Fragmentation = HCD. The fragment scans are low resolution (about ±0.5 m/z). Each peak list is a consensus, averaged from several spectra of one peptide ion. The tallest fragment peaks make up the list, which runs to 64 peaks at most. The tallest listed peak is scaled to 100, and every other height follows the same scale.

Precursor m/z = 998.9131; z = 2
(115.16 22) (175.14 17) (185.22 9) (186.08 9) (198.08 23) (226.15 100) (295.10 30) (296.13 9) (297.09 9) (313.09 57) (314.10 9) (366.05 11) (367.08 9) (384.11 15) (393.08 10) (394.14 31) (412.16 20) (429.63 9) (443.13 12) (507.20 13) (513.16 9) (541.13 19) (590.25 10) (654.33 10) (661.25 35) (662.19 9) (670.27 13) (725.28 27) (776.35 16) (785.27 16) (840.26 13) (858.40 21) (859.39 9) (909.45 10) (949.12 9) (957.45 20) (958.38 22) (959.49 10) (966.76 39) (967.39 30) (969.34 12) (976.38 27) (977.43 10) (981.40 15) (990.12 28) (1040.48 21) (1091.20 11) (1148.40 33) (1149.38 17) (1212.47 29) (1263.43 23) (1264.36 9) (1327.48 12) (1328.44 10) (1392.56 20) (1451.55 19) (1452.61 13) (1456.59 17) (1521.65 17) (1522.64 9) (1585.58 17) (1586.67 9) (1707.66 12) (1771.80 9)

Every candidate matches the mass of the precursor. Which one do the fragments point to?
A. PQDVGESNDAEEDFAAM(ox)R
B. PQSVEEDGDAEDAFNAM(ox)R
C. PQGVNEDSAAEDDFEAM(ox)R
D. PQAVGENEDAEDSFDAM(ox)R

B; PQSVEEDGDAEDAFNAM(ox)R. How many b and y ions does each candidate match? 4 for A, 20 for B, 6 for C and 5 for D.

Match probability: 99%
Annotated peaks: 175.14 is y1 | 198.08 is a2 | 226.15 is b2 | 295.10 is b3-H2O | 313.09 is b3 | 384.11 is a4 | 393.08 is y3 | 394.14 is b4-H2O | 412.16 is b4 | 507.20 is y4 | 513.16 is a5 | 541.13 is b5 | 654.33 is y5 | 670.27 is b6 | 725.28 is y6 | 785.27 is b7 | 840.26 is y7 | 957.45 is b9 | 969.34 is y8 | 990.12 is precursor-H2O(2+) | 1040.48 is y9 | 1212.47 is y11 | 1327.48 is y12 | 1328.44 is y12 iso1 | 1456.59 is y13 | 1585.58 is y14 | 1586.67 is y14 iso1 | 1771.80 is y16